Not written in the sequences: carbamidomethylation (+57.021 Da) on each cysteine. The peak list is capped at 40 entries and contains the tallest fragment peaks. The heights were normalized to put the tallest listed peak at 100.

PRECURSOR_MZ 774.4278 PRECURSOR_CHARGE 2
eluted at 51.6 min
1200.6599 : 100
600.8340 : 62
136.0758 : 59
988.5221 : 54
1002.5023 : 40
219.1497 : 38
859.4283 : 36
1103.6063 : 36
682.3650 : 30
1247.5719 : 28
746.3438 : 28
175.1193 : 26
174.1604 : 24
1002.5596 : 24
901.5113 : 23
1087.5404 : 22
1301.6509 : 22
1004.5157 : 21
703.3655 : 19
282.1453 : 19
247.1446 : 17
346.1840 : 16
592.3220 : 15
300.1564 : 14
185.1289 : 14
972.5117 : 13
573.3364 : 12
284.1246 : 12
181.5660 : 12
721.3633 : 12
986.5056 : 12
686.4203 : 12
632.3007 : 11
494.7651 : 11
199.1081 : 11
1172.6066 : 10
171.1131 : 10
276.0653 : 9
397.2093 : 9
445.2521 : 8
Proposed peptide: LAYPTTQSLEK[+42.0106]VR
Assignment confidence: 0.99
Modified residues: acetylation on K11
Protein match: Uncharacterized protein YHR127W (YHR127W, P38833)
Position in protein: 204-216
Taxon: Saccharomyces cerevisiae
Measured neutral mass: 1546.841 Da
Peak identities: y10 (1200.6599), y10^2 (600.8340), immonium Y (136.0758), y9 (1103.6063), y11^2 (682.3650), y1 (175.1193), y8 (1002.5596), y7 (901.5113), b10-NH3 (1087.5404), int. EK[+42.0106]-H2O (282.1453), y10-NH3^2 (592.3220), int. EK[+42.0106] (300.1564), b2 (185.1289), y4 (573.3364), y5 (686.4203), int. PT (199.1081), int. PT-CO (171.1131)

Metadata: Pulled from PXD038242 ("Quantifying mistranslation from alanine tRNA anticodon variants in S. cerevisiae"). Biological source: Saccharomyces cerevisiae. Sample details: material: cells; medium: medium lacking leucine and uracil. Proteolytic enzyme: trypsin. Instrument: Orbitrap Eclipse (fragmentation by HCD).